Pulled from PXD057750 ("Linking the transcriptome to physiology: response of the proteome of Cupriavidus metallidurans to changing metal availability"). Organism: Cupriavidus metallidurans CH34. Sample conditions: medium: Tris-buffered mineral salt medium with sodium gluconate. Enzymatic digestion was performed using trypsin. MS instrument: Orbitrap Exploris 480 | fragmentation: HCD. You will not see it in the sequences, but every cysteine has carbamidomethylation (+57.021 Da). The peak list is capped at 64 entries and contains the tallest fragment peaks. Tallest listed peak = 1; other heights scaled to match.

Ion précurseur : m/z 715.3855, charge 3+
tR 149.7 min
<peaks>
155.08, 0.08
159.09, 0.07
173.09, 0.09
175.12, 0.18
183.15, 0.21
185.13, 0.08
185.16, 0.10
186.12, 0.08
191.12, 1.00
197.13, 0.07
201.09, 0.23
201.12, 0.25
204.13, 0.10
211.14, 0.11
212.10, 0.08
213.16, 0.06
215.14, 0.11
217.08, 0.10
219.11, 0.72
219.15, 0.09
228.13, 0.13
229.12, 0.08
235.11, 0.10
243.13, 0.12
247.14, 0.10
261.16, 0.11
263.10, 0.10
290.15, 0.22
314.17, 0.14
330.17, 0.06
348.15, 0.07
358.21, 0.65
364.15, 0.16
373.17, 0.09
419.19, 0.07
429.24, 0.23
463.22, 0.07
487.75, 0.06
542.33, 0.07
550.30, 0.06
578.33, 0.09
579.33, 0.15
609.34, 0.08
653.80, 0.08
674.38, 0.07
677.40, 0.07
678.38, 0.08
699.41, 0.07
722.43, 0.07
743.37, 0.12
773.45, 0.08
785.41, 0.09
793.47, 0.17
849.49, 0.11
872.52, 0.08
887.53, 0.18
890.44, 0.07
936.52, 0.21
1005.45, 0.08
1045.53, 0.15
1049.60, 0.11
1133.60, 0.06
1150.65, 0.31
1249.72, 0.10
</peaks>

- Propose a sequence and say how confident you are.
  AFAELTDFVTLSGHLLAPGGK, probability 99%

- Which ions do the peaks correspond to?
  int(PG) at 155.08 | int(AE-28) at 173.09 | int(LA) at 185.13 | y2-18 at 186.12 | a2 at 191.12 | int(LT-18) at 197.13 | int(AE) at 201.09 | int(VT) at 201.12 | y2 at 204.13 | int(PGG) at 212.10 | int(LT) at 215.14 | int(TD) at 217.08 | b2 at 219.11 | int(FV-28) at 219.15 | int(DF-28) at 235.11 | int(EL) at 243.13 | int(FV) at 247.14 | y3 at 261.16 | int(DF) at 263.10 | b3 at 290.15 | int(AEL) at 314.17 | int(FAE) at 348.15 | y4 at 358.21 | int(TDF) at 364.15 | b4 at 419.19 | y5 at 429.24 | int(TDFV) at 463.22 | y6 at 542.33 | y9 at 849.49 | y10 at 936.52 | y11 at 1049.60 | y12 at 1150.65 | y13 at 1249.72
Likely co-fragmented peptide: VQTGLSQAPIFNPIVGNFLK (3+), giving b2 at 228.13 | y5 at 578.33 | y6 at 677.40 | b8 at 785.41 | y8 at 887.53